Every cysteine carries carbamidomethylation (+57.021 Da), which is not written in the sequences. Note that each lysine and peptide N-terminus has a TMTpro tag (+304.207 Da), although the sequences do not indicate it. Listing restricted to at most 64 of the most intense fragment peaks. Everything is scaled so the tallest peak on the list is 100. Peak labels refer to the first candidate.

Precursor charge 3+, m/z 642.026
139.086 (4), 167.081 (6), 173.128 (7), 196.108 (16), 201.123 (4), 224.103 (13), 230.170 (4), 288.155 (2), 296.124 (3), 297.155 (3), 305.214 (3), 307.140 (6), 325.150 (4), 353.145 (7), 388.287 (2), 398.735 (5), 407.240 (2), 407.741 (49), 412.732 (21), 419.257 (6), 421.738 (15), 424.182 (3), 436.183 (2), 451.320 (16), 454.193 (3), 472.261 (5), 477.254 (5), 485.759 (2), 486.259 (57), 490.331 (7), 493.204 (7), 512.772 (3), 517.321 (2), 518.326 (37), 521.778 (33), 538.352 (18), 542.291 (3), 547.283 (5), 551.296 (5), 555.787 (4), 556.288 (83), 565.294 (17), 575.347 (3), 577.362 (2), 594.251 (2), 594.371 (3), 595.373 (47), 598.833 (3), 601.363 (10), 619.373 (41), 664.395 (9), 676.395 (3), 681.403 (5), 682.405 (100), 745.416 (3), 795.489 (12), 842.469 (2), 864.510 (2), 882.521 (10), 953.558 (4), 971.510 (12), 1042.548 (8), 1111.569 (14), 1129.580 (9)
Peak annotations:
451.32  y_1+ +K
538.35  y_2+ +S
595.37  y_3+ +G
682.41  y_4+ +S
795.49  y_5+ +I
882.52  y_6+ +S
953.56  y_7+ +A
419.26  b_2+ +GG
518.33  b_3+ +V
619.37  b_4+ +T
676.40  b_5+ +G
745.42  b_6+ +S(-h2o)
842.47  b_7+ +P
971.51  b_8+ +E
1042.55  b_9+ +A
1129.58  b_10+ +S
577.36  y_3-H2O+
664.40  y_4-H2O+
864.51  y_6-H2O+
601.36  b_4-H2O+
1111.57  b_10-H2O+
490.33  a_3+
139.09  int S(-h2o)P-CO
167.08  int S(-h2o)P
173.13  int VT-CO
201.12  int VT
224.10  int GS(-h2o)P
288.16  int SIS
296.12  int S(-h2o)PE
325.15  int TGS(-h2o)P
353.15  int GS(-h2o)PE
305.21  cleaved tag
Call: GGVTGS(-h2o)PEASISGSK 0.85
Elemental formula: C70[13C]14H140N18[15N]4O28 | Monoisotopic mass: 1923.0559 Da | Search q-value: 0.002 | Source protein: Neuroblast differentiation-associated protein AHNAK (AHNAK, Q09666) | Organism: Homo sapiens | Precursor neutral mass: 1923.056 Da | Residues the ladder does not order: G1-G2

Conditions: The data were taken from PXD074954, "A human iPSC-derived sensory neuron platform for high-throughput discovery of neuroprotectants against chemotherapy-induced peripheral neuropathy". The origin of the sample is Homo sapiens. Sample details: run type: fraction series; extract: Fe-NTA phosphopeptide enrichment; fraction: 18. Digestion was done with trypsin. Spectra were recorded on Orbitrap Ascend using HCD fragmentation.